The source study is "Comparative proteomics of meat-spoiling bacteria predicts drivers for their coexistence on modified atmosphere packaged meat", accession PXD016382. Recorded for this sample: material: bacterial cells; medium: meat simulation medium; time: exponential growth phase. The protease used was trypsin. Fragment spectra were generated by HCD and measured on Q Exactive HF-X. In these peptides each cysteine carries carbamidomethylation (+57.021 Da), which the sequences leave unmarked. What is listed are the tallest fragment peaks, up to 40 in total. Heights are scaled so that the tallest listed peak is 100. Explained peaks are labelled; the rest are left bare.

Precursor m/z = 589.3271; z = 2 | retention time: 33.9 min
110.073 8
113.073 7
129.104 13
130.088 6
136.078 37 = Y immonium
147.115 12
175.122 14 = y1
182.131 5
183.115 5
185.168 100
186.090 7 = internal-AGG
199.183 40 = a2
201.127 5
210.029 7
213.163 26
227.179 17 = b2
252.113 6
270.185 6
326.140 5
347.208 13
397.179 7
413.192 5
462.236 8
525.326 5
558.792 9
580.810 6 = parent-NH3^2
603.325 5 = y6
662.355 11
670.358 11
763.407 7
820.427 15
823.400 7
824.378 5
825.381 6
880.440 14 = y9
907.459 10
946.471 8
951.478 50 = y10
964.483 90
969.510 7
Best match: IIAGGYNGSVAR (confidence 90%)
Elemental formula: C51H84N16O16
Error: +12.3 ppm
Explained intensity: 31%
From protein: ComE operon protein 2 (BTBSAS_110022, A0A291KHQ2)
Position in protein: 38-49
Organism: Brochothrix thermosphacta
Neutral mass: 1176.640 Da
Likely also present: VIGSGTSLDTAR, 2+, precursor 588.82. Ions: b2 at 213.16, b3 at 270.19, y3 at 347.21, y4 at 462.24, y6 at 662.36, y7 at 763.41, y8 at 820.43, y9 at 907.46, y10 at 964.48